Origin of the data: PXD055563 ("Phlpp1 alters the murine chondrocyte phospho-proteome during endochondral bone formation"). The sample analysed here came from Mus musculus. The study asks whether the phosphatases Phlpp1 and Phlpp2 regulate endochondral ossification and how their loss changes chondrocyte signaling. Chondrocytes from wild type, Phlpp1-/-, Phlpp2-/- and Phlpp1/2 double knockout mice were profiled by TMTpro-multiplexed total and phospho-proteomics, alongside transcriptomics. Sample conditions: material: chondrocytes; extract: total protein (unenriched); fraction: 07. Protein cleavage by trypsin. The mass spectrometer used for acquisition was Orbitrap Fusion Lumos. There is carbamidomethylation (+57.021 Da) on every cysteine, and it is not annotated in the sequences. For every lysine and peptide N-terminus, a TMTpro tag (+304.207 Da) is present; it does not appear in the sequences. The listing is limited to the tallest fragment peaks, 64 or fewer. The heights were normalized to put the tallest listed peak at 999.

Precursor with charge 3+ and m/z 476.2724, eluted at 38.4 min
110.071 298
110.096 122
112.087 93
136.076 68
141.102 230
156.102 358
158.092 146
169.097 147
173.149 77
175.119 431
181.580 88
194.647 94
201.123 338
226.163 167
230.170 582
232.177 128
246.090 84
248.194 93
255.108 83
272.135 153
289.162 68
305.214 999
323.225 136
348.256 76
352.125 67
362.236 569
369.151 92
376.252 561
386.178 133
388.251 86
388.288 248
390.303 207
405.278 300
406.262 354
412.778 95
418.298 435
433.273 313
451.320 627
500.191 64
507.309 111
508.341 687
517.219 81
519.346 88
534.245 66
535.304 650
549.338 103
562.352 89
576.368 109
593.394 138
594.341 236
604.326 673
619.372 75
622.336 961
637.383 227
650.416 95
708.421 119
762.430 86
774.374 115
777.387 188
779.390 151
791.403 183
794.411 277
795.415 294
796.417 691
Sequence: TESPAEGK
Probability correct: 99%
Mods: only the fixed ones
Molecular formula: C49[13C]14H105N11[15N]4O21
Calculated mass: 1425.7961 Da
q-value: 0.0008
Neutral mass: 1425.795 Da
Order not fixed by the main ion series: none
Fragment matches:
- 451.32: y1
- 226.16: y1^2+
- 508.34: y2
- 637.38: y3
- 708.42: y4
- 406.26: b1
- 535.30: b2
- 622.34: b3
- 619.37: y3-H2O
- 604.33: b3-H2O
- 507.31: a2
- 594.34: a3
- 305.21: intact tag